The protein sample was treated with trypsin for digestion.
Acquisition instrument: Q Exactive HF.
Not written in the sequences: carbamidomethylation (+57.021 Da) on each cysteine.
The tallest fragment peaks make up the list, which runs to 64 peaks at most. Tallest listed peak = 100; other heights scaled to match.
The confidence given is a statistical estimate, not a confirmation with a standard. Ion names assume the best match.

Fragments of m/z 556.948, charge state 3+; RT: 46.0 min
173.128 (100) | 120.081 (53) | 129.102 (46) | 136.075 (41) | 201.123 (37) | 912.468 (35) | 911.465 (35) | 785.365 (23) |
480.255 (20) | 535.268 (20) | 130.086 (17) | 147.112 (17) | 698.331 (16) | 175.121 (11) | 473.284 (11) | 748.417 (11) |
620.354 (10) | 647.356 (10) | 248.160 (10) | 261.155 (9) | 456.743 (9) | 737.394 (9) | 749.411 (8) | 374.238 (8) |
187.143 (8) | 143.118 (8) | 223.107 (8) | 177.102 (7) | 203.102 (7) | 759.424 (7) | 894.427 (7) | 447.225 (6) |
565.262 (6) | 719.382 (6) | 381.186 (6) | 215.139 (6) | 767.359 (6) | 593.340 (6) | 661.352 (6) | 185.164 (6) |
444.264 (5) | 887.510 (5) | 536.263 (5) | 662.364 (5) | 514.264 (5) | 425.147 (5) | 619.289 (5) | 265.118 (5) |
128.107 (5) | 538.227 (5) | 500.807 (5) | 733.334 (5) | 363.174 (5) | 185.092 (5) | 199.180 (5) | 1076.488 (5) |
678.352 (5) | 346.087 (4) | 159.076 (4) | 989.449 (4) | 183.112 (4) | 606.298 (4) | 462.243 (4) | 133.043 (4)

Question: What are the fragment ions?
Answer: y1 +K = 147.112 | y2 +T = 248.160 | y5 +GTE = 535.268 | y6 +Y = 698.331 | y7 +S = 785.365 | y9 +GF = 989.449 | y10 +S = 1076.488 | b4 = 381.186 | b5 +V = 480.255 | b6 +I = 593.340 | b8 +SG = 737.394 | y1-H2O = 129.102 | y1-NH3 = 130.086 | y7-H2O = 767.359 | b4-H2O = 363.174 | b5-H2O = 462.243 | b7-H2O = 662.364 | b8-H2O = 719.382 | immonium F = 120.081 | immonium Y = 136.075

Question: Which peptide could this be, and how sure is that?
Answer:
- GHSVVISGFSYGTETK: near certain

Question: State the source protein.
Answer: RAVE complex protein Rav1 C-terminal domain-containing protein (A0A7M7Q6Y1), residues 2164 to 2179 (not unique: other genes encoding it, 8).